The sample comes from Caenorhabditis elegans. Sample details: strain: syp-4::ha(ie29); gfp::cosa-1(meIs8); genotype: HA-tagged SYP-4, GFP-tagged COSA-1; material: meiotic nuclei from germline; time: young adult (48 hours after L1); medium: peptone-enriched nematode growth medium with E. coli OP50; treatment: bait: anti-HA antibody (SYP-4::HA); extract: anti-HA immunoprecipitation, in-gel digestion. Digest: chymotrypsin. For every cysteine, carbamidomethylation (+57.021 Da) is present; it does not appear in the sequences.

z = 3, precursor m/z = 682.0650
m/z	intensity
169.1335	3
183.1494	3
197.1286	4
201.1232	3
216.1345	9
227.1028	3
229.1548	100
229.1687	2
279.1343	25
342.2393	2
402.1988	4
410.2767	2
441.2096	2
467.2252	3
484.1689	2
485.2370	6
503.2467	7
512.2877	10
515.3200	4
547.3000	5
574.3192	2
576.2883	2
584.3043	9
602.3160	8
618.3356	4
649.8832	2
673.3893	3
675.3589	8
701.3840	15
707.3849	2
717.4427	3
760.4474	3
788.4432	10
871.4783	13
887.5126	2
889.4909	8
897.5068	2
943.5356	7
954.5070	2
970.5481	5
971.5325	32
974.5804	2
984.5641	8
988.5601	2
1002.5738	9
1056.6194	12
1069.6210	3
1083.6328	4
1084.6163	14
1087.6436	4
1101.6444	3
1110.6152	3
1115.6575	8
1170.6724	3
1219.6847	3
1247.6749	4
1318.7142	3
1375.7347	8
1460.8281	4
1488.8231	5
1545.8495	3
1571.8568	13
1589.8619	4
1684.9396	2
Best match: DASKTVVPVVGGHAGITIIPL
Match confidence: almost certain, 99%
Molecular formula: C93H158N24O27
Monoisotopic mass: 2043.1728 Da
Mass error: +0.2 ppm
Matched intensity: 50%
Bond coverage: 13 of 20
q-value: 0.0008
Specificity: one end was not made by the enzyme
Fragment assignments:
m/z 169.13: int. VP-CO
m/z 197.13: int. VP
m/z 201.12: int. TV
m/z 216.13: int. SK
m/z 229.15: y2
m/z 342.24: y3
m/z 402.20: b4
m/z 485.24: b5-H2O
m/z 503.25: b5
m/z 547.30: b12-NH3^2+
m/z 574.32: a6
m/z 584.30: b6-H2O
m/z 602.32: b6
m/z 673.39: a7
m/z 701.38: b7
m/z 897.51: b9
m/z 1110.62: b12
m/z 1219.68: a13
m/z 1247.67: b13
m/z 1318.71: b14
m/z 1375.73: b15
m/z 1460.83: a16
m/z 1488.82: b16
m/z 1571.86: b17-H2O
m/z 1589.86: b17
m/z 1684.94: b18-H2O